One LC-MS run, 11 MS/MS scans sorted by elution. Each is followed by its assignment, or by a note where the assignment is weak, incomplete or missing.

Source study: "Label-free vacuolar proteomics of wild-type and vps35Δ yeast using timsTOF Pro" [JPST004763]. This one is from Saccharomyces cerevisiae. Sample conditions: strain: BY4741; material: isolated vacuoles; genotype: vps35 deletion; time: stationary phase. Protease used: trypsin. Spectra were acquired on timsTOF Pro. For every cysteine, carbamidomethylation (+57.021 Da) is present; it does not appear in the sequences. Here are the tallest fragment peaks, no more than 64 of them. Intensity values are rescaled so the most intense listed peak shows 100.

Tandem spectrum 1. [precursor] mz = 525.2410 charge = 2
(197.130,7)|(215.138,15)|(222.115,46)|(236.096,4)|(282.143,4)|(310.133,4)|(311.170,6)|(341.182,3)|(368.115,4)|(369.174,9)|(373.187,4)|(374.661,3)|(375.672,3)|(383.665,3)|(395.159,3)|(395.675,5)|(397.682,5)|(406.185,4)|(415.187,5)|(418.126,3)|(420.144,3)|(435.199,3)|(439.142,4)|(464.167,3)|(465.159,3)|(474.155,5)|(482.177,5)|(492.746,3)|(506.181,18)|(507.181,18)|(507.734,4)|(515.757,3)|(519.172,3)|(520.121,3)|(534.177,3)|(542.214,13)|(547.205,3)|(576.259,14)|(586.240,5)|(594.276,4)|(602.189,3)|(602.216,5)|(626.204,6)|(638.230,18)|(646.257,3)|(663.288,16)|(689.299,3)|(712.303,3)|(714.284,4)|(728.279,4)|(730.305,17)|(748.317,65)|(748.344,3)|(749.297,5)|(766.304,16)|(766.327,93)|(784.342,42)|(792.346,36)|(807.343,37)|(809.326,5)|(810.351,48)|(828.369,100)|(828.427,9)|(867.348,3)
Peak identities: 807.343 y8, 663.288 y6, 215.138 a2, 576.259 y5, 369.174 b4-H2O, 282.143 b3-H2O, 646.257 y6-NH3, 375.672 y7²⁺
Peptide candidates:
1) EIGSSGEENK: 0.65
2) something else: 0.35

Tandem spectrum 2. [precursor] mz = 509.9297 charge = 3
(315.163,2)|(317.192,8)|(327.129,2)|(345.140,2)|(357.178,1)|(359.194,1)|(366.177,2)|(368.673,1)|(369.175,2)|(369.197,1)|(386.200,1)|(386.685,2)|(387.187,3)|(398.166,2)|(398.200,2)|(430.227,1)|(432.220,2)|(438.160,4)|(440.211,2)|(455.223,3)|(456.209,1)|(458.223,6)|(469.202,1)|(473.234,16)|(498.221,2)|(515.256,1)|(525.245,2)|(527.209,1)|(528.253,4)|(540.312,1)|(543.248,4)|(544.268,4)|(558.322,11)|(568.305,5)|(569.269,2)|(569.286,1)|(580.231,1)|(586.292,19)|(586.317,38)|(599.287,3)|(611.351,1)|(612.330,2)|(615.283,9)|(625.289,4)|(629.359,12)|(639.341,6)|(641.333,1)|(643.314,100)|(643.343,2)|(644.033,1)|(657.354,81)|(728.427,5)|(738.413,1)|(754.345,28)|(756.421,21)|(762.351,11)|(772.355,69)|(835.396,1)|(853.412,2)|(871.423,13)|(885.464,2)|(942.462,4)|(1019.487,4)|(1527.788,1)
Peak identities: none
Peptide candidates: unknown

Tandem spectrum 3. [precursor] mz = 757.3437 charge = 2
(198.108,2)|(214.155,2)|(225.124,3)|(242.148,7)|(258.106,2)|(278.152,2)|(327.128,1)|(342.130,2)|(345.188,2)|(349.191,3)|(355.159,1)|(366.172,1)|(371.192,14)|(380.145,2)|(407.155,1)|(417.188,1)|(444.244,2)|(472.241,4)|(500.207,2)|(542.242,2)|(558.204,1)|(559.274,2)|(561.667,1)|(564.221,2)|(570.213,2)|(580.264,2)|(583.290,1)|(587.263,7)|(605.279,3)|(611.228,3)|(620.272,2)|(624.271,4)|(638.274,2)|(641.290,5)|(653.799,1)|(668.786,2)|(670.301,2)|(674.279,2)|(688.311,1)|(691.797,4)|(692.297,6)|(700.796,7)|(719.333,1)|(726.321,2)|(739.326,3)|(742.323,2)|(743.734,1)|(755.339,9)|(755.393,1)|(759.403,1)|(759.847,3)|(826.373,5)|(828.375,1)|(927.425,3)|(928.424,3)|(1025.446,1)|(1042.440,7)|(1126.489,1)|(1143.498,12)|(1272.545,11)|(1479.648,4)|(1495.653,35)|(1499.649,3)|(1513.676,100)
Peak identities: 1513.676 parent, 371.192 b3, 1143.498 y10, 1272.545 y11, 755.339 y6, 1042.440 y9, 700.796 y12²⁺, 242.148 b2, 587.263 b5, 692.297 y12-NH3²⁺, 641.290 y5, 826.373 y7, 624.271 y5-NH3, 691.797 y12-H2O²⁺, 472.241 b4, 928.424 y8 isotope, 927.425 y8, 225.124 b2-NH3, 349.191 y3, 214.155 a2, 278.152 y2, 670.301 b6-H2O, 742.323 b7-NH3, 444.244 a4, 559.274 a5, 1126.489 y10-NH3, 688.311 b6, 407.155 internal NYE
Peptide candidates:
1) LQETDTANYEAMK: 0.99
Chemical formula: C63H100N16O25S
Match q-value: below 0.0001
Order not fixed by the main ion series: Y9-E10, M12-K13

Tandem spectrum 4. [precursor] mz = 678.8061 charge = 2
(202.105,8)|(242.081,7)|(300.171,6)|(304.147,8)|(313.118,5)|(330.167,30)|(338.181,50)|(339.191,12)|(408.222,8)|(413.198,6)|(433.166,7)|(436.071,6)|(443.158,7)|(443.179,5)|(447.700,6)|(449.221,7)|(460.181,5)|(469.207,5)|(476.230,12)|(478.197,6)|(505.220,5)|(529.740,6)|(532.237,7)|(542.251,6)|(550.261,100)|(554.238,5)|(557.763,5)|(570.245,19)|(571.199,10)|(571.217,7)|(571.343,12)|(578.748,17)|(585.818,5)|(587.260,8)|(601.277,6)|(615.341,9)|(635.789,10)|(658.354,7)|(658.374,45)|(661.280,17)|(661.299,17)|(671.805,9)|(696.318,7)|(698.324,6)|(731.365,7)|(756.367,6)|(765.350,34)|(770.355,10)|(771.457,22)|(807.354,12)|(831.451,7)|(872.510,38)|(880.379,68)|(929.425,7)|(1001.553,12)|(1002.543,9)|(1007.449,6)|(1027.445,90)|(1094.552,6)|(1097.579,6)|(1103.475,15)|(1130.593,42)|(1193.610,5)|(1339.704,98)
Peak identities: none
Peptide candidates: no reliable match

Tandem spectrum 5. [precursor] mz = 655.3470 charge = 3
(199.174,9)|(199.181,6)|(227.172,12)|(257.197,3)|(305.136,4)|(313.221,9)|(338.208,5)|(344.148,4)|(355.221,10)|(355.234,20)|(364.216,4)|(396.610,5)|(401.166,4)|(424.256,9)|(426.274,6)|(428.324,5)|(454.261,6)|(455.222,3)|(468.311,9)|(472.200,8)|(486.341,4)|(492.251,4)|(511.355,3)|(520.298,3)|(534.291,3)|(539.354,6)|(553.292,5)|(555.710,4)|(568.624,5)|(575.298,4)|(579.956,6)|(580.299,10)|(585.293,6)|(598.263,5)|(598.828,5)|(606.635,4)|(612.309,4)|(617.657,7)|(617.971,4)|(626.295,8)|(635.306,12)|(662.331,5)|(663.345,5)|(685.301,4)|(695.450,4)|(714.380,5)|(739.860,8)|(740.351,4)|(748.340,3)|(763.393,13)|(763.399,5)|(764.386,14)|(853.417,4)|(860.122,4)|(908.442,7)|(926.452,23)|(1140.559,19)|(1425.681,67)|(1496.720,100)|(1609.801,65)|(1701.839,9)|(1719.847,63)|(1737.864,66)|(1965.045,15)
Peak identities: none
Peptide candidates: none found

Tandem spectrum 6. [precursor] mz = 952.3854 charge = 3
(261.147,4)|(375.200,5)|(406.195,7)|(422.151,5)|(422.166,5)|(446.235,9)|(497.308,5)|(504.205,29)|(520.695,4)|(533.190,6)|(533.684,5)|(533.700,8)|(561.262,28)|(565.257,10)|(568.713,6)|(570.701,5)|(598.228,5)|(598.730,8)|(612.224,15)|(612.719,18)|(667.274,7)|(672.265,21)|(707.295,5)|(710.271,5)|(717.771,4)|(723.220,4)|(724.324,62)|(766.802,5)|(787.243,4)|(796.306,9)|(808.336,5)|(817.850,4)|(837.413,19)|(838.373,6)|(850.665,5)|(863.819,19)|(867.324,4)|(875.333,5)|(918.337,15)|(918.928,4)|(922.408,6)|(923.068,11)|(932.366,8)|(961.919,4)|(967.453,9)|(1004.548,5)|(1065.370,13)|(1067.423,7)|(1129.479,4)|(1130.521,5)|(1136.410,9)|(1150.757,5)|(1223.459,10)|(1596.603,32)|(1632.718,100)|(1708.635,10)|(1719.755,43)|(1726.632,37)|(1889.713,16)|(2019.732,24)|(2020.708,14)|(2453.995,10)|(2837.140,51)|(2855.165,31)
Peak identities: 1632.718 y13, 724.324 y6, 1719.755 y14, 1726.632 b14, 2855.165 parent, 504.205 internal PNYE, 561.262 y5, 672.265 b5, 837.413 y7, 1889.713 b15, 918.337 b7, 1065.370 b8, 1223.459 b10, 1708.635 b14-H2O, 565.257 y9²⁺, 1136.410 b9, 446.235 y4, 667.274 internal PNYEY, 406.195 internal YEI, 375.200 y3, 808.336 y13-NH3²⁺, 707.295 y6-NH3
Peptide candidates:
1) VFM[Oxidation]DYDMM[Oxidation]ASPNYEYEIYDANNK: 0.80
2) VFMDYDM[Oxidation]M[Oxidation]ASPNYEYEIYDANNK: 0.15

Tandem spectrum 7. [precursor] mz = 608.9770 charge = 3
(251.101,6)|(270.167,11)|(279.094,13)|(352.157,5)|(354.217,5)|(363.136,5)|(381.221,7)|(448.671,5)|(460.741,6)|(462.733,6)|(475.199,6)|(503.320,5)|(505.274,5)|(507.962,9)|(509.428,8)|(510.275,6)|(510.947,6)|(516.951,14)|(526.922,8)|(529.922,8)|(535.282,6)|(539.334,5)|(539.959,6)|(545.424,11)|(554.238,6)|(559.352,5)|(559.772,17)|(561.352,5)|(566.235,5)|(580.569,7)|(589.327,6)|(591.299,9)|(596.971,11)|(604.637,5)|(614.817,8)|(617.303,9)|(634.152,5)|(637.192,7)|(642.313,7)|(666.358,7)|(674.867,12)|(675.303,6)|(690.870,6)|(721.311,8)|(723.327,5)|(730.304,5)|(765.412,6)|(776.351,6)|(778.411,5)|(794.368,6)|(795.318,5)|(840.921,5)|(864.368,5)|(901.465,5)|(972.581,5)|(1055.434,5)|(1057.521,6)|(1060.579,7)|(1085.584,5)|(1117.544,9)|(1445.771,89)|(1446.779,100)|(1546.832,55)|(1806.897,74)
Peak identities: 1446.779 y12 isotope, 1445.771 y12, 1546.832 y13, 279.094 b2, 674.867 y11²⁺, 666.358 y11-NH3²⁺, 765.412 y13-NH3²⁺, 251.101 a2, 352.157 a3, 503.320 y4
Peptide candidates:
1) DYTPETFFALHDIKK: 0.90
Chemical formula: C86H125N19O25
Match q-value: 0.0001
Order not fixed by the main ion series: D1-Y2, E5-H11, D12-K15

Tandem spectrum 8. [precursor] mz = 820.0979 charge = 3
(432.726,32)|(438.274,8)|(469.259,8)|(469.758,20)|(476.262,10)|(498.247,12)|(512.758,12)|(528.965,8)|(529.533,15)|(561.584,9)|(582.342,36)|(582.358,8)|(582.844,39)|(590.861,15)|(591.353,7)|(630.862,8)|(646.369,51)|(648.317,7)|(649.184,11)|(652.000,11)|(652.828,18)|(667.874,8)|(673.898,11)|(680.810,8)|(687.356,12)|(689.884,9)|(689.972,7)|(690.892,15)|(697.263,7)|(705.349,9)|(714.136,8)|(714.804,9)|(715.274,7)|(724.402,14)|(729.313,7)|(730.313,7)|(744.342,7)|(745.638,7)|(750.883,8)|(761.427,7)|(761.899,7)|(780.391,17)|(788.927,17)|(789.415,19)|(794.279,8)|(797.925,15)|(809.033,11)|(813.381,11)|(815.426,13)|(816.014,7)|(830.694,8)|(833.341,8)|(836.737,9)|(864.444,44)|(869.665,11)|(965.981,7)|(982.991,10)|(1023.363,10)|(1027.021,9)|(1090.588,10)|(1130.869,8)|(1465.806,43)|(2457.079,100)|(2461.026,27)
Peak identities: 646.369 b12²⁺, 864.444 y8, 1465.806 b14, 582.844 b11²⁺ isotope, 582.342 b11²⁺, 432.726 y8²⁺, 789.415 b15-NH3²⁺, 788.927 b15-H2O²⁺, 797.925 b15²⁺, 724.402 b14-H2O²⁺, 982.991 b19²⁺, 689.884 b13²⁺, 469.259 b9²⁺, 648.317 y12²⁺
Peptide candidates:
1) GDRIPADLVLLQSSEPSGESFIK: 0.90
Chemical formula: C108H176N28O37
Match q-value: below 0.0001
Order not fixed by the main ion series: G1-V9, P16-E19, S20-K23

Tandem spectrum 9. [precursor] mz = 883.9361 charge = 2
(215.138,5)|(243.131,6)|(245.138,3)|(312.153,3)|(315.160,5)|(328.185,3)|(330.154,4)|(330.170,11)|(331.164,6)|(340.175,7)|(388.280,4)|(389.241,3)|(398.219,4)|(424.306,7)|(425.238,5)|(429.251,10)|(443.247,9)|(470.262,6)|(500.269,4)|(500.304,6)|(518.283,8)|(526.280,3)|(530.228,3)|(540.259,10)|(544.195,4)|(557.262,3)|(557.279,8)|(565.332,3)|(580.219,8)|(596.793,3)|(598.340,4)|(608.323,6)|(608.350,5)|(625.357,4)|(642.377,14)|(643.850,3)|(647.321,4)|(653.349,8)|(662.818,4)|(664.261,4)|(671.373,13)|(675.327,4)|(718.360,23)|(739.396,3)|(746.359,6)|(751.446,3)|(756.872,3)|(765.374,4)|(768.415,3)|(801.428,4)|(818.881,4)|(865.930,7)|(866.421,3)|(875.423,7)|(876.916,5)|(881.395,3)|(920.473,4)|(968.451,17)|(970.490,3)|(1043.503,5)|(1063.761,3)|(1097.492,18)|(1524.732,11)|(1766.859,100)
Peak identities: 1766.859 parent, 718.360 y6, 1097.492 y9, 968.451 y8, 330.170 b3, 1524.732 y13, 540.259 b5-NH3, 443.247 b4, 653.349 b6-NH3, 557.279 b5, 518.283 y4, 875.423 parent-NH3²⁺, 243.131 b2, 425.238 b4-H2O, 215.138 a2, 647.321 y5, 818.881 y14-NH3²⁺, 500.269 y4-H2O, 662.818 y11²⁺, 389.241 y3, 596.793 y10-H2O²⁺, 312.153 b3-H2O
Peptide candidates:
1) LESLNLESYAEELEK: 0.99
Chemical formula: C77H123N17O30
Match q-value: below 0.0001
Order not fixed by the main ion series: L1-E2, S8-Y9, L13-K15

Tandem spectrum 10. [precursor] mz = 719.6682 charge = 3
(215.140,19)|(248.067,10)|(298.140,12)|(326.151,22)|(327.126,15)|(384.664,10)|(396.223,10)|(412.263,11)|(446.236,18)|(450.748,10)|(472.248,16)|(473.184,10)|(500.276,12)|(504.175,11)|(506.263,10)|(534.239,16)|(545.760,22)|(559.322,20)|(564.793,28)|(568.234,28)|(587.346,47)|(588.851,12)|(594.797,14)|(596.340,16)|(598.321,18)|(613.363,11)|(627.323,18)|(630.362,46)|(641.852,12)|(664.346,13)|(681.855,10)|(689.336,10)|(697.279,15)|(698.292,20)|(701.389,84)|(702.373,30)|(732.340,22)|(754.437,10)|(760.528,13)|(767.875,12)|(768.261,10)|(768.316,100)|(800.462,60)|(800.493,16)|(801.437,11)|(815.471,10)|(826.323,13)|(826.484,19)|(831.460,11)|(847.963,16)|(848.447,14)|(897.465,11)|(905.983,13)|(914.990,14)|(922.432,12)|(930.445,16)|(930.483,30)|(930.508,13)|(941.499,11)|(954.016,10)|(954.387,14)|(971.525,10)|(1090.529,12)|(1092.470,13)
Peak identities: 768.316 b7, 587.346 y5, 702.373 y6, 930.483 y8, 568.234 b5, 545.760 y9²⁺, 534.239 b9²⁺, 697.279 b6, 954.387 b8, 1090.529 y9, 504.175 internal CDID, 384.664 b7²⁺, 815.471 y7, 473.184 internal DIDE
Peptide candidates:
1) HDSVEEAWLCDIDEAVIR: 0.99
Chemical formula: C92H141N25O33S
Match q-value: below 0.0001
Order not fixed by the main ion series: H1-E5, E14-R18

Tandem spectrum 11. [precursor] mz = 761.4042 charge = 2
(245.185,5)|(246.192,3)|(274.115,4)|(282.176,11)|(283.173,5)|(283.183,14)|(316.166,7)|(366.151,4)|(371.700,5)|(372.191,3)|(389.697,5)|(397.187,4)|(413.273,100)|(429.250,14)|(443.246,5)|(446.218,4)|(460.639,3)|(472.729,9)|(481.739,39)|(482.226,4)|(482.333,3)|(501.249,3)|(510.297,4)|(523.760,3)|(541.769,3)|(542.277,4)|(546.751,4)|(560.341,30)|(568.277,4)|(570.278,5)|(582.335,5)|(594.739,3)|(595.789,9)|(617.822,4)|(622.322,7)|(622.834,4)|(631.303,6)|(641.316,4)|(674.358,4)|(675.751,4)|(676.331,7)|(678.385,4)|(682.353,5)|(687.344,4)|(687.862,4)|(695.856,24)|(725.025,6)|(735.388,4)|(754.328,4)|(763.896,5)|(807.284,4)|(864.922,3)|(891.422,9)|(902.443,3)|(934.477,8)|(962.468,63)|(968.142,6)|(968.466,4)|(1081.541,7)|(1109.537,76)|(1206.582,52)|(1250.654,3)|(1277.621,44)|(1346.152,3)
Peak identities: none
Peptide candidates: unassigned